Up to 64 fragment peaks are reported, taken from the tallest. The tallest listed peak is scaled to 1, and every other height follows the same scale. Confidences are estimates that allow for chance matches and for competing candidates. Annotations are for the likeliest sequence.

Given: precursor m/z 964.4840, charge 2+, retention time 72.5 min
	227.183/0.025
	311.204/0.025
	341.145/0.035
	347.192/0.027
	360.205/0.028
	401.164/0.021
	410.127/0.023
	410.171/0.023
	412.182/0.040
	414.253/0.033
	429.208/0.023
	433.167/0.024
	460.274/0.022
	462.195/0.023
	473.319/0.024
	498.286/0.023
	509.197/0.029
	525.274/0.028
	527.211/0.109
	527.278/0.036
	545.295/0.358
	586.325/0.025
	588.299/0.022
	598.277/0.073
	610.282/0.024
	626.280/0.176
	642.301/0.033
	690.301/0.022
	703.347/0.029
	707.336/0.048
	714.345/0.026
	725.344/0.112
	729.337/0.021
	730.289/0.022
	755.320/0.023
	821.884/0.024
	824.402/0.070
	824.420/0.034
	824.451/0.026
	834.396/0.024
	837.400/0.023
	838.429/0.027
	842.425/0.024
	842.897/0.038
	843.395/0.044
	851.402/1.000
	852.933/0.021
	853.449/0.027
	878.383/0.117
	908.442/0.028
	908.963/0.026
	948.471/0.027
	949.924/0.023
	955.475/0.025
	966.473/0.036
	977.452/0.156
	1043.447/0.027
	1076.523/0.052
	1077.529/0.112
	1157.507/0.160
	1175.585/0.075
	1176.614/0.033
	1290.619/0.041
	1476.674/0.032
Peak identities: 545.295: y(5), 878.383: y(7) +W(+31.99)D, 977.452: y(8) +V, 1076.523: y(9) +V, 1175.585: y(10) +V, 588.299: y(10)++, 1290.619: y(11) +D, 1476.674: y(13) +DA, 851.402: y(16)++ +PGA, 527.278: y(5)-H2O, 642.301: y(6)-H2O, 842.897: y(16)-NH3++, 955.475: precursor-H2O++, 341.145: internal-PGAD, 401.164: internal-DADV, 412.182: internal-PGADA, 433.167: internal-VW(+31.99)D, 527.211: internal-PGADAD, 843.395: y(16)-NH3++ 13C
Candidate sequences:
* IIPGADADVVVW(+31.99)DPEATK [0.40]
Neutral mass: 1926.953 Da

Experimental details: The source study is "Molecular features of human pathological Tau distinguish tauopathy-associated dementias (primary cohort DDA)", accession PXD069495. Taxon: Homo sapiens. Digest: trypsin. The instrument used was timsTOF Pro.